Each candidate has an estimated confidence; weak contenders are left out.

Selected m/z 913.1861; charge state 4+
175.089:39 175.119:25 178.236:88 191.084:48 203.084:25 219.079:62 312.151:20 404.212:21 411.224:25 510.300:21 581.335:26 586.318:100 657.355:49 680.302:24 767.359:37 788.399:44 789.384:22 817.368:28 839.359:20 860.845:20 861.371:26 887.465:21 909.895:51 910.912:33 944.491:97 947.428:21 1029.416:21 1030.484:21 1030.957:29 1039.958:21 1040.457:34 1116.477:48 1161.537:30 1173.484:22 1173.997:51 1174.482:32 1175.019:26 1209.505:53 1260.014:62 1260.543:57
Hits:
1. DAPGETMHIVMNHDGNVPYLEGQSIGVMAPGVDAK 0.60
Precursor neutral mass: 3648.715 Da
Labelled peaks:
586.32 → y6
657.36 → y7
788.40 → y8
887.47 → y9
944.49 → y10
909.90 → b17^2
1039.96 → b19^2
1030.96 → b19-H2O^2
1040.46 → b19^2 iso1

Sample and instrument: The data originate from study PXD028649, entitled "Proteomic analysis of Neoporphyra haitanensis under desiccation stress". This one is from Pyropia haitanensis. Experimental condition: material: thalli; treatment: hydrated (control). Cleavage enzyme: trypsin. Peptides were fragmented with HCD and the spectra were recorded on Orbitrap Fusion Lumos.